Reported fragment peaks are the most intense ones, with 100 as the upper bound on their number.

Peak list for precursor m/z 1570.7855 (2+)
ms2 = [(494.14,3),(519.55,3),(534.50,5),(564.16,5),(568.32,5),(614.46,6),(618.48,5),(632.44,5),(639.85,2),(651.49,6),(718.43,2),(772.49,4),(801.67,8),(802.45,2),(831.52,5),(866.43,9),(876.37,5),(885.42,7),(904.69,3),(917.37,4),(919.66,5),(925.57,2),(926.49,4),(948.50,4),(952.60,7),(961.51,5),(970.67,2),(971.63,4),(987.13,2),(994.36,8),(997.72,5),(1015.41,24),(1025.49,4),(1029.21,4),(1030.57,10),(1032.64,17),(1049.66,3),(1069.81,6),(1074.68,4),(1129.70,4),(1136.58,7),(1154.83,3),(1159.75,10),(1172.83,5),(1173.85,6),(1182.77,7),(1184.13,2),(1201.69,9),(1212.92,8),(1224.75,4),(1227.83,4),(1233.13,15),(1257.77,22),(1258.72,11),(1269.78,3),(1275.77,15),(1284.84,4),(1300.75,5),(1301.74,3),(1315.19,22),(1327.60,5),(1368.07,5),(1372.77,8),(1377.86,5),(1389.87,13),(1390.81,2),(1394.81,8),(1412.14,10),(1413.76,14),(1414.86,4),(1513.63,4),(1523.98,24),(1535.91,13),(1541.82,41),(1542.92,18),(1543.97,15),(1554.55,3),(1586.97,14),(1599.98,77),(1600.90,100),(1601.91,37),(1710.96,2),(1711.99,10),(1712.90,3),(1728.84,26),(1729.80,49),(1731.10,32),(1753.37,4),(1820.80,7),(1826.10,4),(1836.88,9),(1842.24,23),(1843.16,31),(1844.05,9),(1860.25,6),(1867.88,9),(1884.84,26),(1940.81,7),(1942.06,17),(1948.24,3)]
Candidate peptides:
  AEEIAYGQGLPAVIEPNMPMIDAIVEDVR | 0.90
Formula: C138H222N34O45S2 | Precursor error: -0.2 ppm | Share of listed intensity explained: 35% | Bond coverage: 9 of 28 | Observed mass: 3139.556 Da | Residues the ladder does not order: A1-Y6, G7-G9, A12-V13, P16-M18, P19-D22, A23-R29
Interpreted peaks: 1599.98 (y14) | 1541.82 (b15) | 1843.16 (y16 isotope) | 1728.84 (y15) | 1015.41 (b10-NH3) | 1523.98 (b15-H2O) | 1842.24 (y16) | 1257.77 (y11) | 1542.92 (b15 isotope) | 1032.64 (b10) | 1233.13 (y23++) | 1258.72 (y11 isotope) | 1711.99 (y15-NH3) | 1394.81 (b14-H2O) | 801.67 (y7) | 1182.77 (b12-H2O) | 1172.83 (a12) | 919.66 (b9) | 1129.70 (b11) | 1712.90 (y15-NH3 isotope) | 1710.96 (y15-H2O)

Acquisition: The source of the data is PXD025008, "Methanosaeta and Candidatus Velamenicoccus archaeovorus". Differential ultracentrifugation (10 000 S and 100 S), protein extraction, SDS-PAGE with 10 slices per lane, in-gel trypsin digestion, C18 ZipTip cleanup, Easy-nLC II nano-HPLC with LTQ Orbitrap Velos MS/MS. Recorded for this sample: run type: fraction series; organism: Methanosaeta and Candidatus Velamenicoccus archaeovorus (enrichment culture); material: cells; medium: methanogenic medium with limonene as carbon source; fraction: gel slice 10. Protein digestion was performed with trypsin. Note that the data were acquired on LTQ Orbitrap Velos with CID fragmentation. Fragments were measured at unit resolution, so match them within 0.5 m/z.